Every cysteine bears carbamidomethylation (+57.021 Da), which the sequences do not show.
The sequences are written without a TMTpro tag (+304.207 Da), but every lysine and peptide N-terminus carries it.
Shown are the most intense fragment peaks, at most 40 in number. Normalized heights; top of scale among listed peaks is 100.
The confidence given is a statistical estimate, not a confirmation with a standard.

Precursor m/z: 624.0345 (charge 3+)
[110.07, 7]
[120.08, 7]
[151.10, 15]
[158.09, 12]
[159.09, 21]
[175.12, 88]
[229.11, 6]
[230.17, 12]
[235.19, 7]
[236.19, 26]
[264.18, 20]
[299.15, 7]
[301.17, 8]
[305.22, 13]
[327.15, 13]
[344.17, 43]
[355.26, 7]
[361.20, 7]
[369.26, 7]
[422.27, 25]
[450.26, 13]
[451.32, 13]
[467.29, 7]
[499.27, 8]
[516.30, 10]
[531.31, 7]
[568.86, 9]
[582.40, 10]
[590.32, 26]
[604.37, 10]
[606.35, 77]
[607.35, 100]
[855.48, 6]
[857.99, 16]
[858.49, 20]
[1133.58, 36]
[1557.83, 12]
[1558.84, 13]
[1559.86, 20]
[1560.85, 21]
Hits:
#1 KPSSQAFPMIR (0.99)
Mods: only the fixed ones | Elemental formula: C72[13C]14H142N18[15N]4O21S | Monoisotopic mass: 1869.0792 Da | Precursor error: +1.3 ppm | Cleavages seen: 5 of 10 | Protein match: Protein piccolo (Pclo, Q9QYX7)
Peak identities: 120.08 imm F, 158.09 y1-NH3+, 175.12 y1+, 305.22 cleaved tag, 369.26 b1++, 499.27 y4-NH3+, 516.30 y4+, 568.86 b5++, 604.37 b6++, 1133.58 y10+

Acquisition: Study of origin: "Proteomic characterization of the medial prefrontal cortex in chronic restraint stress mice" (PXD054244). The material is from Mus musculus. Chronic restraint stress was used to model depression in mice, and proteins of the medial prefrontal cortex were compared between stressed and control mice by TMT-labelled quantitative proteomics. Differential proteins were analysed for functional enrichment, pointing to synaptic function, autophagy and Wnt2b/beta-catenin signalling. The sample: material: medial prefrontal cortex. The protease used was trypsin. The mass spectrometer used for acquisition was Orbitrap Fusion Lumos.